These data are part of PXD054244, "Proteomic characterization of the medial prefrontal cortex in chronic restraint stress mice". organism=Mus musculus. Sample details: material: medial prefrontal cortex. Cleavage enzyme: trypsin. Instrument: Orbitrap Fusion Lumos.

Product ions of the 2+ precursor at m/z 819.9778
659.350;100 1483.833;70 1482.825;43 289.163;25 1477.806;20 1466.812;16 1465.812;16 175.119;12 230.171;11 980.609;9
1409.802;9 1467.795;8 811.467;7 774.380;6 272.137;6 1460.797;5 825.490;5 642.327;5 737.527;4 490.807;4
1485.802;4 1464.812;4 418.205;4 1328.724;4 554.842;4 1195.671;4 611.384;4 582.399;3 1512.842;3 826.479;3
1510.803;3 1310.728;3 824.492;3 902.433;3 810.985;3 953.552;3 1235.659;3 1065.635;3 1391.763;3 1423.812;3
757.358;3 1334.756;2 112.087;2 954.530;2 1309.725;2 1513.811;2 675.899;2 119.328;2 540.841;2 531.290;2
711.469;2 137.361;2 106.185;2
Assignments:
ion	m/z
y1	175.119
y2	289.163
y3	418.205
y4	531.290
y6	659.350
y7	774.380
y8	902.433
b1	737.527
b3	980.609
b5++	554.842
b6++	611.384
b7++	675.899
b8	1464.812
y2-NH3	272.137
y6-NH3	642.327
y7-NH3	757.358
parent-H2O++	810.985
parent-NH3++	811.467
immonium R-NH3	112.087
Proposed sequence: [+304.2071]-K[+304.2071]QDGAIENR
Match probability: 99%
Formula: C57[13C]14H121N17[15N]4O22
Monoisotopic mass: 1637.9346 Da
Intensity explained: 43%
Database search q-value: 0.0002
Species: Mus musculus
Precursor neutral mass: 1637.941 Da
Residues whose order the peaks leave open: G4-A5